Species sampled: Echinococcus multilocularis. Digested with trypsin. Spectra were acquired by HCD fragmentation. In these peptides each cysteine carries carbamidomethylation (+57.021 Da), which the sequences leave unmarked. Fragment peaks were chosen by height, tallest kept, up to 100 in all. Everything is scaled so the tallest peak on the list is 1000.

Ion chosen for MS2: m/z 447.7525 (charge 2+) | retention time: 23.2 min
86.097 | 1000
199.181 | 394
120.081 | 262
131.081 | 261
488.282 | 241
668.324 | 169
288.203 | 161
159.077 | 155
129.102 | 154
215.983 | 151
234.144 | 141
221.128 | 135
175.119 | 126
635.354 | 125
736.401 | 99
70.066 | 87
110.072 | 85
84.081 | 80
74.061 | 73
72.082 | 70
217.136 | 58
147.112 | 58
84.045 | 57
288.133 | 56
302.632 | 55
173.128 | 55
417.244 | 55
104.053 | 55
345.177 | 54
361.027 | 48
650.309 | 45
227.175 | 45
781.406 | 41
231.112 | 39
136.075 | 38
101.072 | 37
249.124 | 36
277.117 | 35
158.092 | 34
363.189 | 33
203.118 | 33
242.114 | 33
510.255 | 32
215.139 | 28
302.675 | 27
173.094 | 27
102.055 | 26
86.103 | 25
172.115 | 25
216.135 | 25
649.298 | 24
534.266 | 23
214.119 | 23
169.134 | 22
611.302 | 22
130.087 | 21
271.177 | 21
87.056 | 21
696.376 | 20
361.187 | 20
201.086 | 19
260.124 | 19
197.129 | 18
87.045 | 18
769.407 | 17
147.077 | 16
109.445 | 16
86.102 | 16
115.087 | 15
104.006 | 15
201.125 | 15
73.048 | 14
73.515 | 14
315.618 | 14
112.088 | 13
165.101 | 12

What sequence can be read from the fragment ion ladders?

The precursor m/z of 447.7525 at charge 2+ translates to a neutral mass of 893.490 Da.

Reading the y ions from the C-terminus, with water plus a proton (19.018) as the start:
y1 147.112: +128.094 = K
y2 234.144: +87.032 = S
y3 363.189: +129.045 = E
y4 510.255: +147.066 = F
y5 611.302: +101.047 = T
y6 668.324: +57.022 = G
y7 781.406: +113.082 = L/I
What remains between the final y ion and the whole peptide (MH+)? 113.09 = L/I

Peptide: LLGTFESK | calculated mass: 893.486 Da. Telling L from I takes more than these masses.

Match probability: 0.99
Annotation:
m/z 74.06: T immonium
m/z 84.05: E-H2O immonium
m/z 84.08: K-NH3 immonium
m/z 86.10: L/I immonium
m/z 102.06: E immonium
m/z 120.08: F immonium
m/z 129.10: y1-H2O
m/z 130.09: y1-NH3
m/z 147.11: y1
m/z 199.18: a2
m/z 216.14: y2-H2O
m/z 221.13: internal-TF-CO
m/z 227.18: b2
m/z 231.11: internal-TF-H2O
m/z 234.14: y2
m/z 249.12: internal-TF
m/z 277.12: internal-FE
m/z 345.18: y3-H2O
m/z 363.19: y3
m/z 510.26: y4
m/z 611.30: y5
m/z 650.31: y6-H2O
m/z 668.32: y6
m/z 781.41: y7
Probably mixed in: SATFAELR (2+, m/z 447.74): b2 159.08, y1 175.12, b3 260.12, y2 288.20, y3 417.24, y4 488.28, y5 635.35, y6 736.40